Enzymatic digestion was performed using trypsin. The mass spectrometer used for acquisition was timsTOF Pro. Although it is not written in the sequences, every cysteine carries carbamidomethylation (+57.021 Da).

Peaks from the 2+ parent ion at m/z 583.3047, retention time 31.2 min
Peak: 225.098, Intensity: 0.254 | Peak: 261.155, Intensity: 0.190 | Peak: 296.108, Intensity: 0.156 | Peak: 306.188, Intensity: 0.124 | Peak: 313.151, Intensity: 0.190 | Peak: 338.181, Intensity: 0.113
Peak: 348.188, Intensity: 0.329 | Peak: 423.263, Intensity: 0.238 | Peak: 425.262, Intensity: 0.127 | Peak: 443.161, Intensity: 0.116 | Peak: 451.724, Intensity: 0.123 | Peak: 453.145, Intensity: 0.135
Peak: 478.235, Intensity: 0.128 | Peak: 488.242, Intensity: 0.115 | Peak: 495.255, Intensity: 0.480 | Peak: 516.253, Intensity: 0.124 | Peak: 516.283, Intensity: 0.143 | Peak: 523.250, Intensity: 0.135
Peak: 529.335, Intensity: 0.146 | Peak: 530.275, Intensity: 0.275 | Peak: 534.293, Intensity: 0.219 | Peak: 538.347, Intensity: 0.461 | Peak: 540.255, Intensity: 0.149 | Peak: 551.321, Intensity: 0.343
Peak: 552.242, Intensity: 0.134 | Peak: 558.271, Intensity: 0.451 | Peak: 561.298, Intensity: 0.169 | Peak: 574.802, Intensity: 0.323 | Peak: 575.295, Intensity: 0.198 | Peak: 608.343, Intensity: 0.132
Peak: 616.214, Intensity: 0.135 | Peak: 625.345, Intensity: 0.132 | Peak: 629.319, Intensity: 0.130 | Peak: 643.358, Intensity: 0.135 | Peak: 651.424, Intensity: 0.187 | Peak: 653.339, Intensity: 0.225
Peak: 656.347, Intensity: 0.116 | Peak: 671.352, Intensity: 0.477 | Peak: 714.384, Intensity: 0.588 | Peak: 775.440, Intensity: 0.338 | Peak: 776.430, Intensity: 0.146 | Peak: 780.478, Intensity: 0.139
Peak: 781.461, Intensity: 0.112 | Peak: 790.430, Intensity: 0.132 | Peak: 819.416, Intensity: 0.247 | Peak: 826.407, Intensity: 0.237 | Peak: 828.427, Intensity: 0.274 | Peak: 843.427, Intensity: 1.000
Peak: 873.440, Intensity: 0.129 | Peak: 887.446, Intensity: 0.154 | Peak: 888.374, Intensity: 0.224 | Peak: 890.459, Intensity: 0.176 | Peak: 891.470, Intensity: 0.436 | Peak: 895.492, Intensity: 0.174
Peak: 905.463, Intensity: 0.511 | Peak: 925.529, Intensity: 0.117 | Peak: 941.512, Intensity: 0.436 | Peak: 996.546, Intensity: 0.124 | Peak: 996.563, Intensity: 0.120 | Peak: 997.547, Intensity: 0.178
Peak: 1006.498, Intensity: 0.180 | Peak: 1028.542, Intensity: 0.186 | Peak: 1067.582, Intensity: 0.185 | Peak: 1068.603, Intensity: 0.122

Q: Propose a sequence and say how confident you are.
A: HSIGYIFSNK (prob. 99%)

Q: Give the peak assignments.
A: 225.10 = b2, 261.16 = y2, 338.18 = b3, 348.19 = y3, 478.24 = y4-NH3, 495.26 = y4, 530.28 = a5, 540.26 = b5-H2O, 558.27 = b5, 608.34 = y5, 643.36 = a6, 653.34 = b6-H2O, 671.35 = b6, 828.43 = y7, 887.45 = b8-H2O, 905.46 = b8, 941.51 = y8, 1028.54 = y9

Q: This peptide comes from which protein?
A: Vitellogenin domain-containing protein (EDS130_LOCUS8347, A0A813XL42, Adineta ricciae), residues 1662 to 1671 (shared; other genes: 19).

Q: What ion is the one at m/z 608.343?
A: m/z 608.343 is identified as y5, representing the last 5 residues (IFSNK), charge 1+.

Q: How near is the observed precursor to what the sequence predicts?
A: Calc. m/z 583.3037, error +1.8 ppm.

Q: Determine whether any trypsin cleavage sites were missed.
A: Missed cleavages: none.